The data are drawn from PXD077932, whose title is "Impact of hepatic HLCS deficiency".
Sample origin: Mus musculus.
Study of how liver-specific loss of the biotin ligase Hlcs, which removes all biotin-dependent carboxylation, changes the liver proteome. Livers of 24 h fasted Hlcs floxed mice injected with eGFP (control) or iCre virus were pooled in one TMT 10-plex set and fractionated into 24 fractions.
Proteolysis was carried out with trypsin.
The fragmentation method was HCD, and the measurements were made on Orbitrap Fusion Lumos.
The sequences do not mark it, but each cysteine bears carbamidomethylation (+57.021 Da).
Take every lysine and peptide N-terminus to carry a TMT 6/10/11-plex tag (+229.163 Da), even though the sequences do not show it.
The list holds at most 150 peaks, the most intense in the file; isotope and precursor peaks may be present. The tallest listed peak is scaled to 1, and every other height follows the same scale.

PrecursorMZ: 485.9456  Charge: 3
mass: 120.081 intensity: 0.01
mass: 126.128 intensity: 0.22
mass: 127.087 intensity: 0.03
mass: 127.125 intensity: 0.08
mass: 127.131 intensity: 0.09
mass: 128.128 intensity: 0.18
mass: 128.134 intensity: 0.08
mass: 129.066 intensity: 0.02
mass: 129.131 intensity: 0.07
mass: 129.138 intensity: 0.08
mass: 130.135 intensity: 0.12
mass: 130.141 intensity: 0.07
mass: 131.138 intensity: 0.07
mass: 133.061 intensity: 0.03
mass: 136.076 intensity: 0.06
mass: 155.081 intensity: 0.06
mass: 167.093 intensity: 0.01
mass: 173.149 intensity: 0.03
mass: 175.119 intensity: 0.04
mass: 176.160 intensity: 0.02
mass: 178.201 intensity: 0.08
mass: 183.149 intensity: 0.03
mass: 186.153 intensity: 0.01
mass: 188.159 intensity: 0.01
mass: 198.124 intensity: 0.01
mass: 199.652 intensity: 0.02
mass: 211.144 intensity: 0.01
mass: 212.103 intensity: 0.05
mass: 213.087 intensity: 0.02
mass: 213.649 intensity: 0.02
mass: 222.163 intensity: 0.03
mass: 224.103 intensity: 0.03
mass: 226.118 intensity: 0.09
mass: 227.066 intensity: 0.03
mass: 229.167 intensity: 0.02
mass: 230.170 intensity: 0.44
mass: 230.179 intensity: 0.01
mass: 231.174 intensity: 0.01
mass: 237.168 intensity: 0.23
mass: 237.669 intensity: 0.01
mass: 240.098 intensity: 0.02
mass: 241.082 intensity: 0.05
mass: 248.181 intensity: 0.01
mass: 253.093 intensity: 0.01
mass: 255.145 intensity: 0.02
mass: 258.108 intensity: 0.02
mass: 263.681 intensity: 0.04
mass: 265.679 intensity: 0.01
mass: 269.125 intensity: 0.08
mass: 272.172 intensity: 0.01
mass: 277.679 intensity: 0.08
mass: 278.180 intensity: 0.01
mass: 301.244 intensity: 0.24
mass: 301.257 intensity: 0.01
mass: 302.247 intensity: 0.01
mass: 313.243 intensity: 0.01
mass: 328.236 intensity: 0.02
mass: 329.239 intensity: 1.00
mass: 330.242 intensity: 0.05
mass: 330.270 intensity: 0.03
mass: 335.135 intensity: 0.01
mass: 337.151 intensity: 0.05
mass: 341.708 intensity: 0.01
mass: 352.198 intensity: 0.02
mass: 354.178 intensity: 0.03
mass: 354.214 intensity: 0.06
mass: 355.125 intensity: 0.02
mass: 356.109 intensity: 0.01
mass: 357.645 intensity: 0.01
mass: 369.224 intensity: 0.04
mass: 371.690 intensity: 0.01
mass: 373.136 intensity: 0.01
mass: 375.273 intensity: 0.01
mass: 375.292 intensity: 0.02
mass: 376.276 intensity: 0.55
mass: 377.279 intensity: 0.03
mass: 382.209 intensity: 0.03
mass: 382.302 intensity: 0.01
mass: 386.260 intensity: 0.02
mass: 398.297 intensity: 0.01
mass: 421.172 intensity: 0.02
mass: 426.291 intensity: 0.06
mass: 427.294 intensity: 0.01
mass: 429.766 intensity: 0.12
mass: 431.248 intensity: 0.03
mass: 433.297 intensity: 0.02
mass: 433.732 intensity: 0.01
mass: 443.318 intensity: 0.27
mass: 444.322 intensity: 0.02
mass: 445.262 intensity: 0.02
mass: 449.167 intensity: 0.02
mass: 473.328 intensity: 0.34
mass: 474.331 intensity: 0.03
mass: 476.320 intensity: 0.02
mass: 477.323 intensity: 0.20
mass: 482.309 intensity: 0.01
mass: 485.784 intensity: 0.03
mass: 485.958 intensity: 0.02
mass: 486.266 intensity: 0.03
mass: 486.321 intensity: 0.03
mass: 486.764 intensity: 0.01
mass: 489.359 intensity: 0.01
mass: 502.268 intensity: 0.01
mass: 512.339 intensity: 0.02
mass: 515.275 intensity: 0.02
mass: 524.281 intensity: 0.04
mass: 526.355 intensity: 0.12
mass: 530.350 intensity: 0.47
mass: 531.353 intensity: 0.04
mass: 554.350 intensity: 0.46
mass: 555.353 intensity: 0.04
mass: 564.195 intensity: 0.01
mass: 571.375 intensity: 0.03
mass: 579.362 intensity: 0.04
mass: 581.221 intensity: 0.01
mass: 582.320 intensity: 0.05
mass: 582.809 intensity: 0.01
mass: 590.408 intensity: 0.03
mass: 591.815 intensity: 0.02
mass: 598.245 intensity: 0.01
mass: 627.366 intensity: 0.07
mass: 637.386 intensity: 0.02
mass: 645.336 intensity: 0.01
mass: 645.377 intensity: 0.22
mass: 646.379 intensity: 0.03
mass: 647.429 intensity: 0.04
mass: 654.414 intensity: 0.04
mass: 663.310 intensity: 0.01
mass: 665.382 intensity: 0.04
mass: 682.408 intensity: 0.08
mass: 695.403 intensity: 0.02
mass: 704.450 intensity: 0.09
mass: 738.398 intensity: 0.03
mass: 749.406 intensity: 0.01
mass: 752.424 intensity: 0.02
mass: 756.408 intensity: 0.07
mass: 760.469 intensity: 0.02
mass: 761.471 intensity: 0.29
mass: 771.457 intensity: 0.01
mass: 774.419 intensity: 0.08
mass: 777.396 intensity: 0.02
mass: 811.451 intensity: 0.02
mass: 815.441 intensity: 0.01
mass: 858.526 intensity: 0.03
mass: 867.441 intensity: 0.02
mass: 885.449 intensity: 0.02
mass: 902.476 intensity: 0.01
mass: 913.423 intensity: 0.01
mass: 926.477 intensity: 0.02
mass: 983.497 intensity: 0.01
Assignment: VPQQEDGPK (99%)
Molecular formula: C58[13C]8H108N14[15N]2O20
Mass error: +1.0 ppm
Backbone bonds with an ion: 8 of 8
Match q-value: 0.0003
Protein match: General transcription factor IIF subunit 1 (Gtf2f1, Q3THK3)
Peak assignments: b1 at 329.239 | y1 at 376.276 | y3 at 530.350 | b3 at 554.350 | cleaved tag at 230.170 | y2 at 473.328 | a1 at 301.244 | y2^2+ at 237.168 | y4 at 645.377 | reporter at 126.128 | reporter at 128.128 | a3 at 526.355 | reporter at 130.135 | internal PQ at 226.118 | reporter at 127.131 | b4 at 682.408 | reporter at 129.138 | reporter at 127.125 | y5 at 774.419 | reporter at 128.134 | reporter at 129.131 | y5-18 at 756.408 | reporter at 130.141 | y4-18 at 627.366 | reporter at 131.138 | internal GP at 155.081 | b2 at 426.291 | b1 isotope at 330.242 | y3 isotope at 531.353 | a4 at 654.414 | b4-17 at 665.382 | b3 isotope at 555.353 | internal GP-28 at 127.087 | y4 isotope at 646.379 | y1 isotope at 377.279 | y2 isotope at 474.331 | internal PQQ at 354.178 | internal QE at 258.108 | y3-18 at 512.339 | internal QE-18 at 240.098 | y6-17 at 885.449 | b6 at 926.477 | internal QED-18 at 355.125 | b5 at 811.451 | y2^2+ isotope at 237.669 | internal QED at 373.136 | a2 at 398.297 | cleaved tag isotope at 231.174 | a1 isotope at 302.247 | internal PQQED at 598.245 | y6 at 902.476 | y3^2+ at 265.679 | internal PQ-28 at 198.124 | b2 isotope at 427.294 | b7 at 983.497